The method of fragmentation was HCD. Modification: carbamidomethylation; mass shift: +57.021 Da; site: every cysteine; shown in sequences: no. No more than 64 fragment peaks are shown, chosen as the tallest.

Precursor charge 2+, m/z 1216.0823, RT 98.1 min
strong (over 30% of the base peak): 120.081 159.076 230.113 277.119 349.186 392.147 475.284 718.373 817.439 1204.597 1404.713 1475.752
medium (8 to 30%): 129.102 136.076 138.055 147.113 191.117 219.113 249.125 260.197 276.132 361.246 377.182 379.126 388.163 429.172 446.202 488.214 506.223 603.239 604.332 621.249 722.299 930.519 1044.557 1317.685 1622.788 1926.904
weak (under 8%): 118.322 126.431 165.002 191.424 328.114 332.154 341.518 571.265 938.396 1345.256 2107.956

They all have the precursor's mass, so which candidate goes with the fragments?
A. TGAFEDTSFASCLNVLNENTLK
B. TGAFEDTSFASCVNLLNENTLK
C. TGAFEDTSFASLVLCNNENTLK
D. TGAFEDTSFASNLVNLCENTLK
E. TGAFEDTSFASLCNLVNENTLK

TGAFEDTSFASLCNLVNENTLK (E). The number of matched b and y ions is 17 for A, 15 for B, 16 for C, 14 for D and 19 for E.

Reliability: 99%
Fragment matches:
ion	m/z
y(1)	147.11
y(2)	260.20
y(3)	361.25
y(4)	475.28
y(5)	604.33
y(6)	718.37
y(7)	817.44
y(8)	930.52
y(9)	1044.56
y(10)	1204.60
y(11)	1317.69
y(12)	1404.71
y(13)	1475.75
b(2)	159.08
b(3)	230.11
b(4)	377.18
b(5)	506.22
b(6)	621.25
b(7)	722.30
y(1)-H2O	129.10
b(5)-H2O	488.21
b(6)-H2O	603.24
b(9)-H2O	938.40
a(4)	349.19
internal AF-CO	191.12
internal AF	219.11
internal FE-CO	249.13
internal GAF	276.13
internal FE	277.12
internal LCN	388.16
internal FED	392.15
immonium F	120.08